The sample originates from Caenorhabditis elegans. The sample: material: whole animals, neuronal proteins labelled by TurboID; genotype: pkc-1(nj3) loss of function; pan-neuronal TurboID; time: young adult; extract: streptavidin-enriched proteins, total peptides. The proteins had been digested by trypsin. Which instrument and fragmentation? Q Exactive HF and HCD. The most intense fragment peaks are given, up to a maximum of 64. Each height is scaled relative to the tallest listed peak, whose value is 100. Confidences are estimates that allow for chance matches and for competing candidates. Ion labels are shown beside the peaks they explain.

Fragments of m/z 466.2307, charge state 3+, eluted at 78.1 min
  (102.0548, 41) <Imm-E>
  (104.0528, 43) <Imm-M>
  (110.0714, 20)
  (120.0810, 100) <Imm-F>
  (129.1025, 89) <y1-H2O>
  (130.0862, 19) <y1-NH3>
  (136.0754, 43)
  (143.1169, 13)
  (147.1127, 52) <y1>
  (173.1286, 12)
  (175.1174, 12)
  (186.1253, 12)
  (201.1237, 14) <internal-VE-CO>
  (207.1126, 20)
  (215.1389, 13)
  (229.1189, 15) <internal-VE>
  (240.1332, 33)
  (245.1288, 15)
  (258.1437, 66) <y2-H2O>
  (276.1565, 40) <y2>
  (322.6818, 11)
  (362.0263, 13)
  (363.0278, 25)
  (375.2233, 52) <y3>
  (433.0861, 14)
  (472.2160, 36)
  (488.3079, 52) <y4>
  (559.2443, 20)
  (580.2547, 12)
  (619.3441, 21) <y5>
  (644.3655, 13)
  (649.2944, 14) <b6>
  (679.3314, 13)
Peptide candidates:
#1 KSFGNDEMLVEK (99%)
PTMs: none | Precursor mass error: -0.1 ppm | Bonds covered: 6 of 11 | Taxon: Caenorhabditis elegans | Neutral mass: 1395.670 Da | Residues whose order the peaks leave open: K1-D6